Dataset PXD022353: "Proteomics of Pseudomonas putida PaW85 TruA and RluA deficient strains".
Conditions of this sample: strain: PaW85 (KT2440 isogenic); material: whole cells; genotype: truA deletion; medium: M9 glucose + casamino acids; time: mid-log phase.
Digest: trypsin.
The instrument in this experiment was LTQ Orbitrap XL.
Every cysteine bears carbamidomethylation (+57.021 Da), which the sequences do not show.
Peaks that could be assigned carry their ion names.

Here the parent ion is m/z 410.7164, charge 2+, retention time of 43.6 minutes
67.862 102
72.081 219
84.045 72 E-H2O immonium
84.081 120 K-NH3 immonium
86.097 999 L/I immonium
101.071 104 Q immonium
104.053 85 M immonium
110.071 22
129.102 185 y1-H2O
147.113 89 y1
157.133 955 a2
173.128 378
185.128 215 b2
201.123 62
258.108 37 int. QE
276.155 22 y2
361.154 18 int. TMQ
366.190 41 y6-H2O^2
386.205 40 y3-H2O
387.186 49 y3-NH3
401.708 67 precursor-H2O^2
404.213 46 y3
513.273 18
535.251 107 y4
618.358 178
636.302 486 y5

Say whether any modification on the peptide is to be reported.
No reportable modification.

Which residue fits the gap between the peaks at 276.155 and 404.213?
That is a gap of 128.058, so it matches glutamine (Q) (residue mass 128.059).

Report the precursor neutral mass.
819.418 Da, where the mass equals 2 times (m/z − 1.00728).

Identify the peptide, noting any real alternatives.
ALTMQEK (99%)